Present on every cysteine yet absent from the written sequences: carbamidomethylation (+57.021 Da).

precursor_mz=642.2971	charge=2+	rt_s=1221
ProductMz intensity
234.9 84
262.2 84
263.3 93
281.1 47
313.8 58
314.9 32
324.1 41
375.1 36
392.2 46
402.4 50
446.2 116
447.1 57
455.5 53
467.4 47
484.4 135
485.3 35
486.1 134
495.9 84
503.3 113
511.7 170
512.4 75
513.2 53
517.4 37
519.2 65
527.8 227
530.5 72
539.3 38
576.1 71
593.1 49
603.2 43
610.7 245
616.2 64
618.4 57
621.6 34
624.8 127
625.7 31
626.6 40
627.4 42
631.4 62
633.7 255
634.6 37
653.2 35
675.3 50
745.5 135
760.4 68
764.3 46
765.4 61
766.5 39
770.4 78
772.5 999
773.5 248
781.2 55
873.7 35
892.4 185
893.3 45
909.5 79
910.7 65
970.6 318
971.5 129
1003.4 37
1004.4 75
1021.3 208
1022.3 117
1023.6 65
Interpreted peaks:
262.2	y(2)
519.2	y(5)
618.4	y(6)
675.3	y(7)
772.5	y(8)
909.5	y(9)
375.1	b(3)
512.4	b(4)
765.4	b(7)
484.4	a(4)
766.5	b(7) 13C
773.5	y(8) 13C
Rank 1: MGWHPGVAGESR
Reliability: 90%
Runners-up: none in contention
PTMs: none
Precursor mass error: -6.3 ppm
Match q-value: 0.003
Neutral mass: 1282.580 Da
Order not fixed by the main ion series: M1-W3, A8-E10, S11-R12

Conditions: The study's record names Acetobacterium wieringae and Anaerotignum neopropionicum DSM 3847. The sample: strain: Acetobacterium wieringae strain JM + Anaerotignum neopropionicum DSM 3847; material: cell pellet; treatment: carbon monoxide with 20 mM acetate; medium: basal medium with 1 mM formate, 0.1 g/L yeast extract, 20 mM acetate, CO/N2/CO2 (50:30:20) headspace; time: day 15; extract: SDS lysate, in-gel trypsin digest; fraction: gel slice 1. enzyme=trypsin. Recorded with CID fragmentation (instrument: LTQ Orbitrap). Fragment m/z values are accurate only to about 0.5.